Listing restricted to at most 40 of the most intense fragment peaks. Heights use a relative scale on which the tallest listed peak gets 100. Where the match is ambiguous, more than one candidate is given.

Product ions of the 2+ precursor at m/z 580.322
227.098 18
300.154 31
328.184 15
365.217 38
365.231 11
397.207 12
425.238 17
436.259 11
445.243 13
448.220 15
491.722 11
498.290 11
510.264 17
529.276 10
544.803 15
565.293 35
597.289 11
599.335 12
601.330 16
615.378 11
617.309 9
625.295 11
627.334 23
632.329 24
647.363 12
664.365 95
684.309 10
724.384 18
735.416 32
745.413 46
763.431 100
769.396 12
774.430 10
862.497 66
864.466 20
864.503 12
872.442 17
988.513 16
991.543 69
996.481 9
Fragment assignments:
mz,ion
763.43,y7
664.37,y6
991.54,y9
862.50,y8
365.22,y3
565.29,y5
300.15,internal VEA
724.38,b7
425.24,internal PEVV
544.80,y10^2
328.18,internal EVV
397.21,b4
Matches:
- APEVVVEAFAK [very strong]
Modifications: none
Molecular formula: C54H86N12O16
Calculated monoisotopic mass: 1158.6285 Da
Explained intensity: 54%
Bonds covered: 8 of 10
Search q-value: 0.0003
Measured neutral mass: 1158.629 Da

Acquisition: Digest: trypsin. The data come from timsTOF Pro.